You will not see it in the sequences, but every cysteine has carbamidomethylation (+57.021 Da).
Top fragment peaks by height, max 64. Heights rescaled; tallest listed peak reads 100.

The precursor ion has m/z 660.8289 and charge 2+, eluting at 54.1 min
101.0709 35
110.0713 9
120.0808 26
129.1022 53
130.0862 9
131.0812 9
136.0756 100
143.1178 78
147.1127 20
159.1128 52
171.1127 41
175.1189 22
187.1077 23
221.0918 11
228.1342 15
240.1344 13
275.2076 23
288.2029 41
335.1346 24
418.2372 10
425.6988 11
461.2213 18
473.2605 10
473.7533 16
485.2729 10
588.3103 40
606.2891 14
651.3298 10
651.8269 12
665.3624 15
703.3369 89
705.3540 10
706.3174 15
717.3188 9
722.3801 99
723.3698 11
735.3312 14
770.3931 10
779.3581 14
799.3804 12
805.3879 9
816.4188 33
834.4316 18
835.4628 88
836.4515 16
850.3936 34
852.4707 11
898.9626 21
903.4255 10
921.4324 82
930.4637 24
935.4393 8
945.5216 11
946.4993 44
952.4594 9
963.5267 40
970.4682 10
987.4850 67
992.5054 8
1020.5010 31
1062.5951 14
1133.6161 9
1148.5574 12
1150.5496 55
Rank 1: AVYGNIDGQDIR, probability 99%
Molecular formula: C56H89N17O20
Calculated monoisotopic mass: 1319.6470 Da
Observed mass: 1319.643 Da
Matched peaks: immonium Q 101.0709, immonium Y 136.0756, a2 143.1178, b2 171.1127, y1 175.1189, y2 288.2029, internal YGN 335.1346, y5 588.3103, precursor-H2O²⁺ 651.8269, y6 703.3369, y7 816.4188, y8 930.4637, y9 987.4850, y10 1150.5496
Another precursor seems to contribute: SVEKDGYAAVQLGFQDKK, 3+, precursor 661.68. Ions: y1 147.1127, b2 187.1077, y2 275.2076, y5 665.3624, y6 722.3801, b7 779.3581, y7 835.4628, b8 850.3936, b9 921.4324, y8 963.5267, b10 1020.5010, y9 1062.5951, b11 1148.5574

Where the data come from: Peptides were produced with trypsin as the protease. These are HCD spectra acquired on Orbitrap Exploris 480.